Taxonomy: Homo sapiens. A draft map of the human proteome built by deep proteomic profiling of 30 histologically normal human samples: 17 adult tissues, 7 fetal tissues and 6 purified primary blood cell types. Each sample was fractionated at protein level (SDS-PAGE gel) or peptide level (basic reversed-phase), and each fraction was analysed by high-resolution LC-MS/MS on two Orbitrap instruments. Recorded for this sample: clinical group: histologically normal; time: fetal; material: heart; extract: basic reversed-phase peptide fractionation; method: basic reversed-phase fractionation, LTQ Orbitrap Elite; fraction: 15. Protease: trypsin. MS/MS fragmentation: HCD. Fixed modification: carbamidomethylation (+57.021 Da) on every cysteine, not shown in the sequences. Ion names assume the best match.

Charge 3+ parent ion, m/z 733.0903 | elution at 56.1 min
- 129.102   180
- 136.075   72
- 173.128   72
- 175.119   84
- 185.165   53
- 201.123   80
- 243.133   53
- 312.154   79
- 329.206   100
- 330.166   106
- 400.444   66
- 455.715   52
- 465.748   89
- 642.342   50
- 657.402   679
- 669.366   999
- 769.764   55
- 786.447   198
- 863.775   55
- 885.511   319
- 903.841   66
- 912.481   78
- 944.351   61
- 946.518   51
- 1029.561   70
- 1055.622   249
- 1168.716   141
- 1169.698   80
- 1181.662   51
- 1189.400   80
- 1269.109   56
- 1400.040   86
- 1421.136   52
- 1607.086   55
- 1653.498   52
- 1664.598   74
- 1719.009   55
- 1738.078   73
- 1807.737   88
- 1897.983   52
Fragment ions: 175.119 = y1 | 657.402 = y6 | 329.206 = y6++ | 786.447 = y7 | 885.511 = y8 | 1055.622 = y10 | 1168.716 = y11 | 330.166 = b3 | 465.748 = b9++ | 1029.561 = b10 | 312.154 = b3-H2O | 912.481 = b9-H2O | 1181.662 = b12-H2O | 173.128 = SL-CO internal | 201.123 = SL internal
Interpretation: (+42.01)-SSLSGKVQTVLGLVEPSKLGR (0.90)
Precursor error: +0.6 ppm
Matched intensity: 48%
Backbone bonds with an ion: 8 of 20
From protein: N-acetyltaurine hydrolase (PTER, Q96BW5)
Protein's organism: Homo sapiens
Neutral mass: 2196.249 Da